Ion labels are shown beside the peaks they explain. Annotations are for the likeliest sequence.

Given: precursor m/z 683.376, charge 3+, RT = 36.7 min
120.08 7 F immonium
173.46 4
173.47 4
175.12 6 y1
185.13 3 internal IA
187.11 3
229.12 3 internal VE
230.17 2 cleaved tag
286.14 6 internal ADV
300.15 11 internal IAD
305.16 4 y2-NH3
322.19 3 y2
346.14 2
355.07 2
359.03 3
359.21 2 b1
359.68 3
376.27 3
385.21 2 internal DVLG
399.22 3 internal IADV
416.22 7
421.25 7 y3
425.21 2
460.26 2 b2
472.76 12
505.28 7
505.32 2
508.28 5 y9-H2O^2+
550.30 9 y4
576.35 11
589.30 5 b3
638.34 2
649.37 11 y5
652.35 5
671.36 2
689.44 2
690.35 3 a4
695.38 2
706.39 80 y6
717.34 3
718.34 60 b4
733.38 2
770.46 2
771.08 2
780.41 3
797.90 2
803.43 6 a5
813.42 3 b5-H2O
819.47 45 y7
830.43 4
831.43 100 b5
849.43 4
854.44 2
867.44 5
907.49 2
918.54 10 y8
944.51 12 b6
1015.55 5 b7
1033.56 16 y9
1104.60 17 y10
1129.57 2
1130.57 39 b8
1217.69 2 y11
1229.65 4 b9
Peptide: [+229.1629]-ETEEIIADVLGVEVFR - secure
Formula: C89[13C]4H151N20[15N]O30
Calculated monoisotopic mass: 2047.1040 Da
Backbone bonds with an ion: 15 of 15
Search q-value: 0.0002
From protein: Eukaryotic translation initiation factor 6 (TIF6, G0S683)
Protein positions: 124-139
Measured neutral mass: 2047.106 Da
Order taken from the database: none

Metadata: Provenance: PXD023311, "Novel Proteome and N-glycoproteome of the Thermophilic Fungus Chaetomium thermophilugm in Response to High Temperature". The specimen is from Thermochaetoides thermophila. Sample details: strain: CGMCC 3.17990; material: mycelium; medium: CCM medium; time: 3 days growth; temperature: 30, 50 and 55 °C mixed in one TMT set; fraction: 9. Digestion: trypsin. Fragmentation: HCD; instrument: Q Exactive Plus.